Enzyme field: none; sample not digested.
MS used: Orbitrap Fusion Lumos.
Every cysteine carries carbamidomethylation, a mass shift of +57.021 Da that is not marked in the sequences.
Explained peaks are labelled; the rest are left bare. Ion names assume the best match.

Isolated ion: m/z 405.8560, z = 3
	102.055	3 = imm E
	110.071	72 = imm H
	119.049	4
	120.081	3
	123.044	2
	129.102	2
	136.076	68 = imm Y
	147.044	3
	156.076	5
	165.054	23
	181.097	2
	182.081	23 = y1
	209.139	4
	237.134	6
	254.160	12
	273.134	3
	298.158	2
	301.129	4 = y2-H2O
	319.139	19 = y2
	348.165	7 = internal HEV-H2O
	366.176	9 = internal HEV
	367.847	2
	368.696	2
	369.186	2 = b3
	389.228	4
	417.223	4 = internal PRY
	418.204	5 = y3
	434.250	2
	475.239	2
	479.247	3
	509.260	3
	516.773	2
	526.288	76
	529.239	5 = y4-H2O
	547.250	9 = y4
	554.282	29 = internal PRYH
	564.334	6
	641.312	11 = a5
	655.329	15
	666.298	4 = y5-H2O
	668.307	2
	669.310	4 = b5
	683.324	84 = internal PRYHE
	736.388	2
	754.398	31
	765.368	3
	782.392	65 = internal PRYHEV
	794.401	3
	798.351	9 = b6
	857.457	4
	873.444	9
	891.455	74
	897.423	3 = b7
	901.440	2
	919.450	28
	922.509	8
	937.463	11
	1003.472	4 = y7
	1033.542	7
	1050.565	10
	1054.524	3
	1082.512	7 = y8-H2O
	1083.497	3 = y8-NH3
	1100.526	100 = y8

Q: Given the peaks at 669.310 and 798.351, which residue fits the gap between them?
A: The difference is 129.041, which corresponds to glutamate (E), residue mass 129.043.

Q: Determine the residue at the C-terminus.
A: Y, that is, tyrosine.

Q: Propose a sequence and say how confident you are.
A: DPRYHEVHY
Reliability: almost certain